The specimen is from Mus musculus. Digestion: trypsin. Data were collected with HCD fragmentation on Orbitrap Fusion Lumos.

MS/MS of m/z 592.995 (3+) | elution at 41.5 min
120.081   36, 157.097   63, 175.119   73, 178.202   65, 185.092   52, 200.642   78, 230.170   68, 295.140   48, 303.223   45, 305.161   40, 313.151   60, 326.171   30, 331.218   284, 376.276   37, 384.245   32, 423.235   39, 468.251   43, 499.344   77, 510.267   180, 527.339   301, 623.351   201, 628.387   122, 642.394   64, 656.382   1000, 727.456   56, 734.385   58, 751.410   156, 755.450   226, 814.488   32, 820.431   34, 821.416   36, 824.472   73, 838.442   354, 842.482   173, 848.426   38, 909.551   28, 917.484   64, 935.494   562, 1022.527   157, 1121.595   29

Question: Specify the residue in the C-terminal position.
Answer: R = arginine.

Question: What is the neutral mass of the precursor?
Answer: 1775.963 Da, calculated as (m/z − 1.00728) × 3.

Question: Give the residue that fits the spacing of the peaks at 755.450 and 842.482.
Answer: The separation is 87.032, consistent with serine (S) at residue mass 87.032.

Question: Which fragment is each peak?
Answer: 120.081 immonium F, 157.097 int SP-CO, 175.119 y1, 185.092 int SP, 230.170 tag ion, 295.140 int PSQ-H2O, 303.223 a1, 305.161 y2-NH3, 313.151 int PSQ, 326.171 int PVE, 331.218 b1, 423.235 y3, 468.251 y8^2, 499.344 a3, 510.267 y4, 527.339 b3, 623.351 y5, 628.387 a4, 656.382 b4, 727.456 a5, 734.385 y6-NH3, 751.410 y6, 755.450 b5, 814.488 a6, 820.431 y7-H2O, 821.416 y7-NH3, 824.472 b6-H2O, 838.442 y7, 842.482 b6, 917.484 y8-H2O, 935.494 y8, 1022.527 y9, 1121.595 y10

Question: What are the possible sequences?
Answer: (+229.16)-TPVEVSPSQLSTFR (almost certain, 99%)

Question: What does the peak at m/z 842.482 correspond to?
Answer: The peak at m/z 842.482 belongs to b6, i.e. the first 6 residues (TPVEVS), charge 1+.

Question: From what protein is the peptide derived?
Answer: Carbonic anhydrase 5A, mitochondrial (Ca5a, P23589), residues 244 to 257.

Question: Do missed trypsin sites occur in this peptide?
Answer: No missed sites.